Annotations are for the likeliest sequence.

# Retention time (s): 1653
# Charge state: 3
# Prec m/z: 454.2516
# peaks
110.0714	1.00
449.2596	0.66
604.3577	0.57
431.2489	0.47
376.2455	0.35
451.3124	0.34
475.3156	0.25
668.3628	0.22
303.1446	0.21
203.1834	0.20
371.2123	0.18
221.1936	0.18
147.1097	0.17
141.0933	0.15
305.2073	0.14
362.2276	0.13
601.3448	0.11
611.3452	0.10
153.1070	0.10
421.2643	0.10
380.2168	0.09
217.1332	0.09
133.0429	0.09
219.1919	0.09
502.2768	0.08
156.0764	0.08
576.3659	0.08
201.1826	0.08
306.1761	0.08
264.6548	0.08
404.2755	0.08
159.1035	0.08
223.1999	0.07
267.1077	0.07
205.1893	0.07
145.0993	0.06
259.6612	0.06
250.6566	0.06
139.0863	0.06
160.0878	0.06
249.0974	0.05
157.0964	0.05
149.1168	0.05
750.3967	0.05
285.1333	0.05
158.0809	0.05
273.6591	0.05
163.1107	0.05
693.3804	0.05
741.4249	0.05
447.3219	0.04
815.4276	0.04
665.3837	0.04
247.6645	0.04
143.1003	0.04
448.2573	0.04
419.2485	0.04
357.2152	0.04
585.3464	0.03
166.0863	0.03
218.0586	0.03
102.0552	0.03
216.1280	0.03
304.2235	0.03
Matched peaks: 133.0429: imm(C(cam)) | 305.2073: tag ion | 306.1761: y2^2 | 362.2276: b1 | 421.2643: a2 | 431.2489: b2-H2O | 449.2596: b2 | 451.3124: y1 | 611.3452: y2 | 665.3837: a4 | 668.3628: y3 | 693.3804: b4 | 750.3967: b5 | 815.4276: y4
Top candidate: [iTRAQ8plex]-GSPFGC[Carbamidomethyl]K[iTRAQ8plex]
Reliability: 0.99
PTMs: an iTRAQ 8-plex tag on the N-terminus, carbamidomethylation on C6 and an iTRAQ 8-plex tag on K7; Chemical formula: C46[13C]14H97N15[15N]2O16S; Matched intensity: 31%; Observed mass: 1359.733 Da; Residues the ladder does not order: none

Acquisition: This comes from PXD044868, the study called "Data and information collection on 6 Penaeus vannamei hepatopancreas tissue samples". This sample is of Penaeus vannamei origin. Protein cleavage by trypsin. The experiment used Q Exactive HF as its mass spectrometer.